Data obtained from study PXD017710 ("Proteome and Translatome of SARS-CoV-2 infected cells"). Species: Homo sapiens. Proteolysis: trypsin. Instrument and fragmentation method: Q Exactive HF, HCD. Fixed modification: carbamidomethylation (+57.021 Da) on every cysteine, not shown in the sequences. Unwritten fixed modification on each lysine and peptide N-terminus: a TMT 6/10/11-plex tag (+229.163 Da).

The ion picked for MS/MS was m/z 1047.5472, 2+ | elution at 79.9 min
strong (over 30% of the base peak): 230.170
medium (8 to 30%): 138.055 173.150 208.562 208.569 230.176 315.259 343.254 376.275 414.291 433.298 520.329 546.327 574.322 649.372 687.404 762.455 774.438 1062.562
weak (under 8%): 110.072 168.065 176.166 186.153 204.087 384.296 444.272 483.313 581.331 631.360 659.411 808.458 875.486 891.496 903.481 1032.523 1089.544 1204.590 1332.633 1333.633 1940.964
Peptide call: LACLSEEGNEIESGK, probability 0.99
PTMs: only the fixed ones | Formula: C82[13C]8H150N20[15N]2O32S | Theoretical neutral mass: 2093.0716 Da | Precursor mass error: +3.9 ppm | Share of listed intensity explained: 72% | Bonds covered: 14 of 14 | Measured neutral mass: 2093.080 Da | Residues whose order the peaks leave open: none
Peak annotations:
230.170	intact tag
315.259	a1
343.254	b1
376.275	y1
414.291	b2
433.298	y2
520.329	y3
546.327	a3
574.322	b3
631.360	y4-18
649.372	y4
659.411	a4
687.404	b4
762.455	y5
774.438	b5
875.486	a6
891.496	y6
903.481	b6
1032.523	b7
1062.562	y8
1089.544	b8
1332.633	b10
1333.633	b10+i